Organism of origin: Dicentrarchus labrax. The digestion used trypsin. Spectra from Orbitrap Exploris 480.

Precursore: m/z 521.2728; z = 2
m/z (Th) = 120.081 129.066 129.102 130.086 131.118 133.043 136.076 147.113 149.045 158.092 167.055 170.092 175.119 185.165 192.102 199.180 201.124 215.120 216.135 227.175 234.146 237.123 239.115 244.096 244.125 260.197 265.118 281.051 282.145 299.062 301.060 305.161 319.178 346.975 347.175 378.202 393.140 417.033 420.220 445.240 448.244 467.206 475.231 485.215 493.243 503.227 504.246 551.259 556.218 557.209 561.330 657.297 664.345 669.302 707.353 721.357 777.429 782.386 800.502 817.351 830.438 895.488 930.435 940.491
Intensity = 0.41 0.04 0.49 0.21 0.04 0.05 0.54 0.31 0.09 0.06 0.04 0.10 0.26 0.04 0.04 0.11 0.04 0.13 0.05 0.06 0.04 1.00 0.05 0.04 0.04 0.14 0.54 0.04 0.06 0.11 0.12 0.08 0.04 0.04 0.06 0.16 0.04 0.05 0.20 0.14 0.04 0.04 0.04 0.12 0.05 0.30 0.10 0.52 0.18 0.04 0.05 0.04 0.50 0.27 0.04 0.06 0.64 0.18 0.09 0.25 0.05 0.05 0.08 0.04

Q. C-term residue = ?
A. R, that is, arginine.

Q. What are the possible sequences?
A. TYLIMGTSR - 0.99

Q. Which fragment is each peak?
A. y1 at 175.12, y4 at 420.22, y5 at 551.26, y6 at 664.35, y7 at 777.43, y8 at 940.49, b2 at 265.12, b3 at 378.20, y1-NH3 at 158.09, a2 at 237.12, internal LI-CO at 199.18, internal LI at 227.18, imm(Y) at 136.08

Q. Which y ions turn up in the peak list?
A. y1, y4, y5, y6, y7 and y8.

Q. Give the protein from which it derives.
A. Complement component c3-1 (C3, F8R8R0), residues 1589 to 1597.